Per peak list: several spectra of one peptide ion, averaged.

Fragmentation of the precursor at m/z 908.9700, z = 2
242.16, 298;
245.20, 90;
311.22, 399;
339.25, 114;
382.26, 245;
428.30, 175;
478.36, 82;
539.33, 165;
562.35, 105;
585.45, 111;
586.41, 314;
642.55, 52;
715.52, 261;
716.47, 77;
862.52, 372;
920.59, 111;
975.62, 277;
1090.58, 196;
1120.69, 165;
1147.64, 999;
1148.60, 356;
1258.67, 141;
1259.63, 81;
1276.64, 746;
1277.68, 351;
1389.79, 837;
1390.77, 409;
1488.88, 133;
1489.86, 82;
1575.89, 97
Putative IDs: {"AGLSVLEGDIFEVDQPK": 0.99}
Mods: none
Chemical formula: C81H129N19O28
Share of listed intensity explained: 84%
Fragment annotation: 586.41 = y5; 715.52 = y6; 862.52 = y7; 975.62 = y8; 1090.58 = y9; 1147.64 = y10; 1276.64 = y11; 1389.79 = y12; 1488.88 = y13; 1575.89 = y14; 242.16 = b3; 428.30 = b5; 1258.67 = y11-H2O; 311.22 = b4-H2O; 642.55 = a7; 716.47 = y6 13C; 1148.60 = y10 13C; 1277.68 = y11 13C; 1390.77 = y12 13C; 1489.86 = y13 13C

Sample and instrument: Material from Zea mays was analysed. Fragmentation: HCD. Low-resolution MS/MS; allow 0.5 m/z on fragment masses.